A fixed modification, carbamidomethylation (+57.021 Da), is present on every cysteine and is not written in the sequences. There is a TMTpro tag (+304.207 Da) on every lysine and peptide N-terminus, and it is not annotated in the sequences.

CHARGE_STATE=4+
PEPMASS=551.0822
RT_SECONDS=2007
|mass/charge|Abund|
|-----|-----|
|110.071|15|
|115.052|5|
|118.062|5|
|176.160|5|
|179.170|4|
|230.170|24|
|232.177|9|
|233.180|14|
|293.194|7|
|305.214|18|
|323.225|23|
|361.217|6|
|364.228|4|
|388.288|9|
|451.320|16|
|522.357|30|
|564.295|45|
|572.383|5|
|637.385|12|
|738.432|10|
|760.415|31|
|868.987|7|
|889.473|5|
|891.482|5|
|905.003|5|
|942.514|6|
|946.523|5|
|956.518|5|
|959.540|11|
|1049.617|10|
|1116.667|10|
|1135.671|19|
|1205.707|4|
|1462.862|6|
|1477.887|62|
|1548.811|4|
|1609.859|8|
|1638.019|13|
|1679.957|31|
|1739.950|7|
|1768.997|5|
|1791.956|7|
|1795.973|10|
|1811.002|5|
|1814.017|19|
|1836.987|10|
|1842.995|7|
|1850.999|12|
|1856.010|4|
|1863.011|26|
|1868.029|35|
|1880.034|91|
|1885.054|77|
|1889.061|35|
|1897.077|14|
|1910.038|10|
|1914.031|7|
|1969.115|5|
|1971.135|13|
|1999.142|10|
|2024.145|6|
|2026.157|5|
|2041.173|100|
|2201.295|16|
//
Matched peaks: y1 +K at 451.320, y2 +A at 522.357, y3 +D at 637.385, y4 +T at 738.432, y7 +PTL at 1049.617, y8 +R at 1205.707, y9 +K at 1638.019, b3 +GSD at 564.295, b10 at 1679.957, b5-NH3 at 1135.671, parent at 2201.295, whole tag at 305.214
Rank 1: GSDKRPTLTDAK - secure, 99%
Molecular formula: C77[13C]21H168N20[15N]6O29
Mass error: -0.0 ppm
Intensity explained: 21%
Cleavages seen: 7 of 11
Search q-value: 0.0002
Measured neutral mass: 2200.300 Da
Order not fixed by the main ion series: G1-D3, P6-L8

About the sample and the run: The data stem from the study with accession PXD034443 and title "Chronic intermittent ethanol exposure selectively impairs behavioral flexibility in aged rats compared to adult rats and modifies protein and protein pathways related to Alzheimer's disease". Sample: Rattus norvegicus. Sample conditions: material: hippocampus; time: aged (70 weeks old at start); tmt mix: ethanol gavage and water gavage rats; fraction: 9. Proteolysis was carried out with trypsin. Spectrometer: Q Exactive HF.